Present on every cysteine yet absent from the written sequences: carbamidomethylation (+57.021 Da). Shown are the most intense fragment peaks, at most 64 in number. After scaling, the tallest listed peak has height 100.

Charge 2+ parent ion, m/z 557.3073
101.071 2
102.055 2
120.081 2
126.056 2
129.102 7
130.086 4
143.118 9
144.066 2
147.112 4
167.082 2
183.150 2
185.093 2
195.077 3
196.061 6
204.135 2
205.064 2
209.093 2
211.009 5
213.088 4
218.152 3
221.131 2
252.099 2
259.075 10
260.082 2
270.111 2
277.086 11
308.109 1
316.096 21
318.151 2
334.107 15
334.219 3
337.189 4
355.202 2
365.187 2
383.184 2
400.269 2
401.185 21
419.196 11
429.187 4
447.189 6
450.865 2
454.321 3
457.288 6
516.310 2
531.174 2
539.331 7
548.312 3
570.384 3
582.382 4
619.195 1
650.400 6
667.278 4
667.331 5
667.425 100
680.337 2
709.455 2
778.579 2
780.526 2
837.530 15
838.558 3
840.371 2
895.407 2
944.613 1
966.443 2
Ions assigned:
| m/z | ion |
|---|---|
| 147.112 | y1 +K |
| 400.269 | y3 +PR |
| 457.288 | y4 +G |
| 667.425 | y6 +PL |
| 334.219 | y6++ |
| 837.530 | y8 +GI |
| 277.086 | b2 +EM[+15.9949] |
| 334.107 | b3 +G |
| 447.189 | b4 +I |
| 129.102 | y1-H2O |
| 130.086 | y1-NH3 |
| 650.400 | y6-NH3 |
| 213.088 | b2-CH4SO |
| 259.075 | b2-H2O |
| 270.111 | b3-CH4SO |
| 316.096 | b3-H2O |
| 429.187 | b4-H2O |
| 102.055 | a1 |
| 419.196 | a4 |
| 548.312 | precursor-H2O++ |
| 205.064 | M[+15.9949]G internal |
Likeliest peptide: EM[+15.9949]GIPLGPRK (secure, 99%)
Formula: C48H84N14O14S
Monoisotopic mass: 1112.6012 Da
Error: -1.0 ppm
Matched intensity: 64%
Source protein: SEC23-interacting protein (SEC23IP, Q9Y6Y8)
Position in protein: 685-694
Taxon: Homo sapiens
Observed mass: 1112.600 Da

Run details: Sample origin: Homo sapiens. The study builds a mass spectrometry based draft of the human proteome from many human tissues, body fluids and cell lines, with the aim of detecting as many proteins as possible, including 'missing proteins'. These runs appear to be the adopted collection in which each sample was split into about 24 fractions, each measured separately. Digestion was done with trypsin. Peptides were fragmented with HCD.